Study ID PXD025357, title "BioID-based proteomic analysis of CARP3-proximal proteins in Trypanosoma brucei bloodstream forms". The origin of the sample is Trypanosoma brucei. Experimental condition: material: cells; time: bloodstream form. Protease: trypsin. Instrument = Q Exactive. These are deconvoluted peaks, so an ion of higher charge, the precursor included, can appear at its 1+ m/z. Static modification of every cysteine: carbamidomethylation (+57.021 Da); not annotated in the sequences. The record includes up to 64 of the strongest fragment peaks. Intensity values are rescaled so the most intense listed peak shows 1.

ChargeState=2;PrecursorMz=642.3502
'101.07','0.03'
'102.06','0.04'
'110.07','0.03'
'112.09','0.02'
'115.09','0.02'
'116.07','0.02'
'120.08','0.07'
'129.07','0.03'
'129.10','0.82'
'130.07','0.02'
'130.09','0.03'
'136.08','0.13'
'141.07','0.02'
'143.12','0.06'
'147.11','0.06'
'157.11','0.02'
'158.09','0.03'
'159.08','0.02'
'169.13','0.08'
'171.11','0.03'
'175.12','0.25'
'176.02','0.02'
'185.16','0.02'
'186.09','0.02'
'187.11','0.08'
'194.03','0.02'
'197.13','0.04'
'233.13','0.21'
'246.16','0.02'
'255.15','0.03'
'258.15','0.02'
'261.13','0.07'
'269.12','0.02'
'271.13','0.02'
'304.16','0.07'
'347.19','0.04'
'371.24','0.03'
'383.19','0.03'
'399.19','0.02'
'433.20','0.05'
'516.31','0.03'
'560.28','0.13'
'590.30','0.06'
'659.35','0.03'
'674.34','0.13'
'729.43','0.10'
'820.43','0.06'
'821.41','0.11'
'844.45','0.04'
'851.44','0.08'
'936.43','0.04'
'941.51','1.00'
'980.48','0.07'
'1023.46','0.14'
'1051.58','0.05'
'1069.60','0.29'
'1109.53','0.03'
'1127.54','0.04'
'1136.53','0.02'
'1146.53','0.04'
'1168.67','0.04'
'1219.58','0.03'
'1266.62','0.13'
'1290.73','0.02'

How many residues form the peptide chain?
11 amino acid residues.

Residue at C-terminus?
R, arginine.

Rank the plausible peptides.
DVKPDNVLIDR (99%)

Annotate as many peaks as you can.
R-NH3 immonium at 112.09 | y_1-H2O+ at 157.11 | y_1-NH3+ at 158.09 | y_1+ at 175.12 | a_2+ at 187.11 | y_4+ at 516.31 | y_6+ at 729.43 | y_7+ at 844.45 | y_8+ at 941.51 | y_9-H2O+ at 1051.58 | y_9+ at 1069.60 | y_10+ at 1168.67

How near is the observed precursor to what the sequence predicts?
m/z calculated: 642.3513. Resulting error: -1.8 ppm.

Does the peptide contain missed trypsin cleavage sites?
Missed cleavages: none.